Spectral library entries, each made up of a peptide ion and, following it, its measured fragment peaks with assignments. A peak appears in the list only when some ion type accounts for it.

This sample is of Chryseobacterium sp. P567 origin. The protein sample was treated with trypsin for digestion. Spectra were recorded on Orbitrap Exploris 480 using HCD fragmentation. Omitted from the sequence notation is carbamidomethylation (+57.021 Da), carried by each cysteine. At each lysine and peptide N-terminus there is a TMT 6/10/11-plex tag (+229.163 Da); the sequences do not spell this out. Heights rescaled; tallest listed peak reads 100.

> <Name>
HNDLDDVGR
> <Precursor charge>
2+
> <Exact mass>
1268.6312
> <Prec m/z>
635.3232
Product m/z;Int. (%);ion
331.21;100;y3
939.44;65;b6
230.17;49;intact tag
596.30;45;b3
446.24;43;y4
674.35;37;y6
175.12;30;y1
824.41;27;b5
470.22;26;b6++
903.42;21;y8
367.23;21;b1
215.11;12;y2-NH3
158.09;11;y1-NH3
339.23;11;a1
412.71;9;b5++
626.81;9;parent-NH3++
232.14;8;y2
314.18;7;y3-NH3
481.27;7;b2
789.37;6;y7
112.09;6;R-NH3 immonium
709.38;5;b4
1038.50;5;b7
886.39;5;y8-NH3
626.32;4;parent-H2O++
561.26;4;y5
110.07;4;H immonium
544.24;3;y5-NH3
355.20;3;b4++
429.21;3;y4-NH3
344.15;3;int. DLD
461.71;3;b6-NH3++
453.28;2;a2
772.35;2;y7-NH3
1010.51;1;a7
807.38;1;b5-NH3
921.42;1;b6-H2O
922.41;1;b6-NH3
404.20;1;b5-NH3++
461.22;1;b6-H2O++
548.27;1;b8++
157.11;1;y1-H2O
428.23;1;y4-H2O
230.08;1;int. ND
Reliability: 0.99

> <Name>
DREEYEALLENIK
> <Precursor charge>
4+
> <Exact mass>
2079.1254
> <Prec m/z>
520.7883
Product m/z;Int. (%);ion
376.28;100;y1
561.77;86;b7++
618.31;75;b8++
526.25;45;b6++
674.85;22;b9++
603.40;21;y3
739.37;20;b10++
1122.53;19;b7
489.36;19;y2
230.17;15;intact tag
715.42;15;y4-NH3
586.38;11;y3-NH3
1235.61;10;b8
1051.49;8;b6
796.39;8;b11++
200.14;6;int. NI-CO
732.44;6;y4
201.09;6;int. EA
226.08;6;int. EN-H2O
1207.62;4;a8
380.20;4;b4++
243.13;4;int. LE
136.08;4;Y immonium
461.73;4;b5++
714.43;3;y4-H2O
1094.53;3;a7
244.09;2;int. EN
215.14;2;int. LE-CO
1105.50;2;b7-NH3
345.20;2;b1
199.18;2;int. LL-CO
742.36;2;b4-NH3
357.18;2;int. LEN
359.25;2;y1-NH3
828.50;1;y5-NH3
245.18;1;y2++
787.88;1;b11-NH3++
517.74;1;b6-NH3++
1034.46;1;b6-NH3
759.38;1;b4
228.13;1;int. NI
227.18;1;int. LL
905.41;1;b5-NH3
Reliability: 0.99